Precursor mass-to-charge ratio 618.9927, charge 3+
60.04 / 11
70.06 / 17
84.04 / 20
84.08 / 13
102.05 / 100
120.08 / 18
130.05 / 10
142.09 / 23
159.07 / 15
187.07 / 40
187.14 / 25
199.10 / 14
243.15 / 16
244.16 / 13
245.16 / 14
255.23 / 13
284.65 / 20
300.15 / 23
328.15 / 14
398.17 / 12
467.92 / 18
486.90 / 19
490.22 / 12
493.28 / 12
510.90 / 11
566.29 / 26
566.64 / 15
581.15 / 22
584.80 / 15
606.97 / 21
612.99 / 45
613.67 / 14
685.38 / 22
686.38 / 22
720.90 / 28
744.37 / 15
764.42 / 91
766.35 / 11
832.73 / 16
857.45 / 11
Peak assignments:
y2 +PK	244.16
y6	744.37
y8 2+ +LK	493.28
y12 2+	685.38
y13 2+ +A	720.90
y14 2+ +S	764.42
y16 2+ +GE	857.45
b1 +[Formyl]-L	142.09
b3 +GE	328.15
y10-NH3 2+	584.80
precursor-H2O 3+	612.99
imm. P	70.06
imm. E	102.05
Plausible peptides:
  [Formyl]-LGESAAIEALKEWGQPK (prob. 20%)
  [Formyl]-LGESAAIEAIKEWGQPK (prob. 20%)
  something else (prob. 60%)
Precursor neutral mass: 1853.956 Da

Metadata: The biological source of the sample is Morus alba. Conditions of this sample: material: suspension culture cells; extract: total protein, phenol extraction, tryptic digest; time: 72 h. Enzymatic digestion was performed using trypsin. Note that the data were acquired on 6550 iFunnel Q-TOF LC/MS with CID fragmentation.